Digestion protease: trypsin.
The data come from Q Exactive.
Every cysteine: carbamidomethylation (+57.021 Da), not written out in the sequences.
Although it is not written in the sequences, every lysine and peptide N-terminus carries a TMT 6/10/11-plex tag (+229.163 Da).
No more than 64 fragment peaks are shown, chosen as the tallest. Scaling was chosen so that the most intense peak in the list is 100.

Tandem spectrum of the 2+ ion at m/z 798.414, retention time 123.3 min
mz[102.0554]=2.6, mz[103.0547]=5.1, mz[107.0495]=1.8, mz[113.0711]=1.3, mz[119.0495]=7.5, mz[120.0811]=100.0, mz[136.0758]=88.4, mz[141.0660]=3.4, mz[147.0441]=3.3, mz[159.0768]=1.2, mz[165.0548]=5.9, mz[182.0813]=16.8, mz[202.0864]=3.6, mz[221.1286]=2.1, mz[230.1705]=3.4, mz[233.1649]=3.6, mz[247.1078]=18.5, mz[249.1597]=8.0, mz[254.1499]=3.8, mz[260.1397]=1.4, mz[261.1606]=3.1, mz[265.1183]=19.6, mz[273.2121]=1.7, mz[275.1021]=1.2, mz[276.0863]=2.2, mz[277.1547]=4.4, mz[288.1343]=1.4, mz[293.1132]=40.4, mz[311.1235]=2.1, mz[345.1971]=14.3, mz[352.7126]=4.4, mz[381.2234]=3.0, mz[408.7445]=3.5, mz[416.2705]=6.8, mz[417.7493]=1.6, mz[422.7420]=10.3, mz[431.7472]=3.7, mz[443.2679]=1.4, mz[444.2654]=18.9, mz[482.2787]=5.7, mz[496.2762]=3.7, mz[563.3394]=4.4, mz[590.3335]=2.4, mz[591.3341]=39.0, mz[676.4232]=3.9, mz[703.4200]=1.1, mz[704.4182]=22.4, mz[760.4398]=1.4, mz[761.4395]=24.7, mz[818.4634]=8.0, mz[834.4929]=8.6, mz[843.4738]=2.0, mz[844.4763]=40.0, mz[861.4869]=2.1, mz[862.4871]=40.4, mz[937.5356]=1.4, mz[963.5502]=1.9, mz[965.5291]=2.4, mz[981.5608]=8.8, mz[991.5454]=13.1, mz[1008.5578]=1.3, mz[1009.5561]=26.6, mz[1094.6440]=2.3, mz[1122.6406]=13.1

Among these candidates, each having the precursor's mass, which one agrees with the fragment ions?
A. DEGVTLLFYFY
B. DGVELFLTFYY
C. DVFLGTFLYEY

The peptide is DVFLGTFLYEY (C). The b and y ion matches total 3 for A, 2 for B and 10 for C.

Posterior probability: 0.99
What each peak is: 102.0554 = immonium E | 120.0811 = immonium F | 136.0758 = immonium Y | 141.0660 = internal GT-H2O | 159.0768 = internal GT | 182.0813 = y1 | 230.1705 = tag ion | 233.1649 = internal FL-CO | 249.1597 = internal LY-CO | 261.1606 = internal FL | 277.1547 = internal LY | 293.1132 = y2-H2O | 311.1235 = y2 | 345.1971 = b1 | 416.2705 = a2 | 444.2654 = b2 | 563.3394 = a3 | 591.3341 = b3 | 676.4232 = a4 | 704.4182 = b4 | 761.4395 = b5 | 834.4929 = a6 | 844.4763 = b6-H2O | 862.4871 = b6 | 981.5608 = a7 | 991.5454 = b7-H2O | 1009.5561 = b7 | 1094.6440 = a8 | 1122.6406 = b8